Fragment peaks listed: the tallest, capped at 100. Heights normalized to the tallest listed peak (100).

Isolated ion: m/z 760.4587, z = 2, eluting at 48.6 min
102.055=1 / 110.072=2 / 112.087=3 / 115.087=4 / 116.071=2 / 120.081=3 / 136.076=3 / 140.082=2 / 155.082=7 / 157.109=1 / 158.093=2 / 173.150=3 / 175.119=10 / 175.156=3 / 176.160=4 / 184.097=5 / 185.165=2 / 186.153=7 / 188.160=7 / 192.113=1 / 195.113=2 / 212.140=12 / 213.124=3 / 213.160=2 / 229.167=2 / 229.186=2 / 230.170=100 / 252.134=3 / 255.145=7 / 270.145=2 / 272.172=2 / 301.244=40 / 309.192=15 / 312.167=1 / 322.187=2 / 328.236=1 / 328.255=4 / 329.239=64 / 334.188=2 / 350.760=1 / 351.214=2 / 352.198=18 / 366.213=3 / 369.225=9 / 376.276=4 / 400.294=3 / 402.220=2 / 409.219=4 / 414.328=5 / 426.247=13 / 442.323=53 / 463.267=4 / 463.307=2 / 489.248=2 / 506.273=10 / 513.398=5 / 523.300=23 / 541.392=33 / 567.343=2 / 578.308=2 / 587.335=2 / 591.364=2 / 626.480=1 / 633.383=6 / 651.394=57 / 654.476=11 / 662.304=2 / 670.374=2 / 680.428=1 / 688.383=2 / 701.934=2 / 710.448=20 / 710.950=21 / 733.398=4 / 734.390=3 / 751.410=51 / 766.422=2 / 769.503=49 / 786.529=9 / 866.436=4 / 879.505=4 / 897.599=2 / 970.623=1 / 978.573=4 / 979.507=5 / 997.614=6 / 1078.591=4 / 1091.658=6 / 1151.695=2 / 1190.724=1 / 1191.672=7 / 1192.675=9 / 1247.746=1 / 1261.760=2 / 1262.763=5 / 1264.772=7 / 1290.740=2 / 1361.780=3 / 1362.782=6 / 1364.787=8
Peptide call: [TMT6plex]-VLVLDK[Succinyl]PGPPR, probability 90%
Modified residues: a TMT 6/10/11-plex tag on the N-terminus and succinylation on K6 | Formula: C67[13C]4H119N16[15N]O19 | Theoretical neutral mass: 1518.8973 Da | Share of listed intensity explained: 65% | Protein: Titin (Ttn, A2ASS6) | Protein positions: 19093-19103 | Protein's organism: Mus musculus | Residues whose order the peaks leave open: none
Explained peaks: 175.119 [y1 +R]; 272.172 [y2 +P]; 369.225 [y3 +P]; 426.247 [y4 +G]; 523.300 [y5 +P]; 751.410 [y6 +K[Succinyl]]; 866.436 [y7 +D]; 1078.591 [y9 +VL]; 1191.672 [y10 +L]; 329.239 [b1 +[TMT6plex]-V]; 442.323 [b2 +L]; 541.392 [b3 +V]; 654.476 [b4 +L]; 769.503 [b5 +D]; 997.614 [b6 +K[Succinyl]]; 1151.695 [b8 +PG]; 157.109 [y1-H2O]; 158.093 [y1-NH3]; 255.145 [y2-NH3]; 351.214 [y3-H2O]; 352.198 [y3-NH3]; 409.219 [y4-NH3]; 506.273 [y5-NH3]; 734.390 [y6-NH3]; 587.335 [y10-H2O^2]; 567.343 [b8-H2O^2]; 301.244 [a1]; 414.328 [a2]; 513.398 [a3]; 626.480 [a4]; 155.082 [internal PG]; 185.165 [internal LV-CO]; 195.113 [internal PP]; 213.160 [internal LV]; 252.134 [internal PGP]; 112.087 [Imm-R-NH3]; 230.170 [tag ion]; 1192.675 [y10 isotope]

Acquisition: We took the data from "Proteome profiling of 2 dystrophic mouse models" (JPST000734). Taxonomy: Mus musculus. Proteins were proteolysed with trypsin. For these measurements the instrument was Q Exactive and fragmentation was done by HCD.